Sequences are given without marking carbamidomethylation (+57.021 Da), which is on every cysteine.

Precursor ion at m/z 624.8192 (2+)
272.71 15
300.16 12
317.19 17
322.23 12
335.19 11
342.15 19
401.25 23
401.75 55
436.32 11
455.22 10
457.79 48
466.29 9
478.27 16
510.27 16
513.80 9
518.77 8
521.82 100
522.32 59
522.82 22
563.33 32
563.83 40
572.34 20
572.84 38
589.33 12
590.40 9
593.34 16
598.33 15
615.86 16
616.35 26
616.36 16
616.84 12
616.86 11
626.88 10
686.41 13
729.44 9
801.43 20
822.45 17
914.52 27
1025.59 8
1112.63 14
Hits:
* HALLHNDIQTS (99%)
Calculated mass: 1247.6258 Da
Precursor mass error: -1.6 ppm
Bond coverage: 6 of 10
Measured neutral mass: 1247.624 Da
Peptide ends: one end was not made by the enzyme
Peak annotations: b9 2+ 521.82, b8 2+ 457.79, y5 563.33, b8 914.52, b7 2+ 401.25, b7 801.43, b5 572.34, y3-H2O 317.19, precursor-H2O 2+ 615.86, b6 686.41, b3 322.23, y3 335.19, b9-NH3 1025.59

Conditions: This one is from Saccharomyces cerevisiae. Label-free proteomics of vacuoles isolated from wild-type and vps35Δ (retromer-deficient) Saccharomyces cerevisiae BY4741 cells harvested at stationary phase. The aim is to identify retromer cargoes that accumulate on vacuoles when retromer fails and that promote vacuolar membrane curvature linked to lipid droplet degradation. The sample: strain: BY4741; material: isolated vacuoles; genotype: wild type; time: stationary phase. Proteolysis: trypsin. Fragment tolerance: 0.5 m/z.